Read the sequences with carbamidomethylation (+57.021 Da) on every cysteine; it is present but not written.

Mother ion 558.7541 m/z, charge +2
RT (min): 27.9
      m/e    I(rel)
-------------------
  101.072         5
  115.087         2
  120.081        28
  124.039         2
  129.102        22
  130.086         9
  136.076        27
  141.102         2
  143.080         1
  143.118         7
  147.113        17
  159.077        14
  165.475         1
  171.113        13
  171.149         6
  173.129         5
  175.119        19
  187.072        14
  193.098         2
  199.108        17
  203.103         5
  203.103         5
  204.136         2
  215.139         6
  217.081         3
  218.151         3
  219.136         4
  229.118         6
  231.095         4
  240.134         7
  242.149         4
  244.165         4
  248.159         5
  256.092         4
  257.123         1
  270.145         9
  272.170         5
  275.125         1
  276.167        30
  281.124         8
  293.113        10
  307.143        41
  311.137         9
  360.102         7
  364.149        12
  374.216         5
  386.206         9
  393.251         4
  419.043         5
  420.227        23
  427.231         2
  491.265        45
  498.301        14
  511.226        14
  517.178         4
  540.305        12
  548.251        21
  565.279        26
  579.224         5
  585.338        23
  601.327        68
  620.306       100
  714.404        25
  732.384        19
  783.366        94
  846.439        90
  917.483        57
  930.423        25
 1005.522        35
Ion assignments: 120.081: imm. F; 129.102: y1-H2O; 130.086: y1-NH3; 136.076: imm. Y; 147.113: y1; 159.077: a2; 187.072: b2; 307.143: y2; 364.149: int. YEA; 420.227: y3; 491.265: y4; 620.306: y5; 783.366: y6
Rank 1: GEFYEALCK, 0.99
Error: -1.9 ppm
Cleavages seen: 7 of 8
From protein: NADH:ubiquinone reductase (non-electrogenic) (CHLRE_19g750547v5, A0A2K3CNE3)
Taxon: Chlamydomonas reinhardtii
Measured neutral mass: 1115.494 Da
Order not fixed by the main ion series: G1-E2

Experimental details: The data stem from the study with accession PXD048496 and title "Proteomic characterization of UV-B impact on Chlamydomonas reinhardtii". Sample origin: Chlamydomonas reinhardtii. Recorded for this sample: material: cells, membrane-enriched pellet; treatment: control (UV-B blocked); time: 16 h; medium: High Salt Medium. The protease used was trypsin. What were the spectra measured on? Q Exactive HF.